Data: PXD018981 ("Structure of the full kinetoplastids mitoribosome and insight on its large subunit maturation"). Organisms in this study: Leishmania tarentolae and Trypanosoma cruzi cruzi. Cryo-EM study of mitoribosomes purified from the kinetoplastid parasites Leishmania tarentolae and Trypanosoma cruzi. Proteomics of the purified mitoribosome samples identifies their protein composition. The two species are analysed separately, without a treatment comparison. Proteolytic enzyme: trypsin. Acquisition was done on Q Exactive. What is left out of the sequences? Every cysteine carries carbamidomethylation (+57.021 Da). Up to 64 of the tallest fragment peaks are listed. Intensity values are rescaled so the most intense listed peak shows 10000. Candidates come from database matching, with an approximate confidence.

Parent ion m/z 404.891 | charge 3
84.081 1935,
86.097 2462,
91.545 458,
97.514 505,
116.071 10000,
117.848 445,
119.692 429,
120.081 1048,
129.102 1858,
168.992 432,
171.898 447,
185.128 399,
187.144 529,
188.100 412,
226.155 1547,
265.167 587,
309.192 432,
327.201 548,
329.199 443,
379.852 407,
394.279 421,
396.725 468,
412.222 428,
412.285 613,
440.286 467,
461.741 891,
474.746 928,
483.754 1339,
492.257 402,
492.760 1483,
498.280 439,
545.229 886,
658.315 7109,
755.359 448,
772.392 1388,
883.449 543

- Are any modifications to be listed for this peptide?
  The answer is no.

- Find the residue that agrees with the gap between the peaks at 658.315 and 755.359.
  The gap equals 97.044 and corresponds to proline (P), which has a residue mass of 97.053.

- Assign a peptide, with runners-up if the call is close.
  1. LSRGEDPKTIP, 0.99

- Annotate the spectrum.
  116.071 y1; 658.315 b6; 755.359 b7; 492.760 b9++; 440.286 y4-H2O; 483.754 b9-H2O++; 226.155 internal PK; 309.192 internal PKT-H2O; 327.201 internal PKT; 84.081 immonium K-NH3; 86.097 immonium L/I

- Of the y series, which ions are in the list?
  y1.

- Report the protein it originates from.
  Uncharacterized protein (C3747_123g84, A0A2V2WC51, Trypanosoma cruzi), residues 407 to 417; it is shared, with other genes numbering 2.

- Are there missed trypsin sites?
  After R3 and K8; 2 in total.

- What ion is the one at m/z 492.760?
  m/z 492.760: b9++, the first 9 residues (LSRGEDPKT), charge 2+.